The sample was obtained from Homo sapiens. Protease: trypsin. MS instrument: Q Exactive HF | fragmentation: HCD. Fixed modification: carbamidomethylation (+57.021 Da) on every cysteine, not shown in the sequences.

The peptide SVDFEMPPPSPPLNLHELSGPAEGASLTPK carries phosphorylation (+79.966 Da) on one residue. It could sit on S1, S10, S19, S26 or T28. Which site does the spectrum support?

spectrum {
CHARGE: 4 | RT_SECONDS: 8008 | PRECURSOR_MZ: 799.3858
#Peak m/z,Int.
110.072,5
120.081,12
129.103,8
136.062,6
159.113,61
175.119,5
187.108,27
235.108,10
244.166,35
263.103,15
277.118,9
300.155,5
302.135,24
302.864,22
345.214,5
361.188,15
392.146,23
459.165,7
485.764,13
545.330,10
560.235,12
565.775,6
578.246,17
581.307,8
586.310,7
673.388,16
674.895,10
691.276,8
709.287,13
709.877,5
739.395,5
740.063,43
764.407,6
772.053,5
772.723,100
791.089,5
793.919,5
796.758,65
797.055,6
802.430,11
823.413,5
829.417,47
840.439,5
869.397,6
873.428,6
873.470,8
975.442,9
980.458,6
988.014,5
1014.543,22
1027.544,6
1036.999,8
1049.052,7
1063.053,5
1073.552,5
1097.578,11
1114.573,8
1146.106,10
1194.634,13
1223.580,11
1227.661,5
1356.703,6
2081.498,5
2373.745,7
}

Looking at b2 at 187.108, b3 at 302.135 and y24 3+ at 829.417, the match is with S10, not with S1. A fit to y20 2+ at 1014.543, y12 at 1114.573 and y14 at 1356.703 is obtained with S10 and not with S19. Localization to S10 is in line with y10 2+ at 485.764, y7 at 673.388 and y20 2+ at 1014.543; localization to S26 is not. S10 is the site: SVDFEMPPPS(+79.97)PPLNLHELSGPAEGASLTPK.

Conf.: 99%
Peak assignments: 110.072 is imm H | 120.081 is imm F | 129.103 is y1-H2O | 159.113 is a2 | 187.108 is b2 | 235.108 is int DF-CO | 244.166 is y2 | 263.103 is int DF | 277.118 is int FE | 302.135 is b3 | 345.214 is y3 | 392.146 is int DFE | 459.165 is int PPPS(+79.97) | 485.764 is y10 2+ | 545.330 is y5 | 560.235 is b5-H2O | 578.246 is b5 | 673.388 is y7 | 691.276 is b6-H2O | 709.287 is b6 | 802.430 is y8 | 829.417 is y24 3+ | 873.470 is y9 | 1014.543 is y20 2+ | 1027.544 is y11 | 1049.052 is y21-H3PO4 2+ | 1097.578 is y22-H3PO4 2+ | 1114.573 is y12 | 1146.106 is y23-H3PO4 2+ | 1194.634 is y24-H3PO4 2+ | 1227.661 is y13 | 1356.703 is y14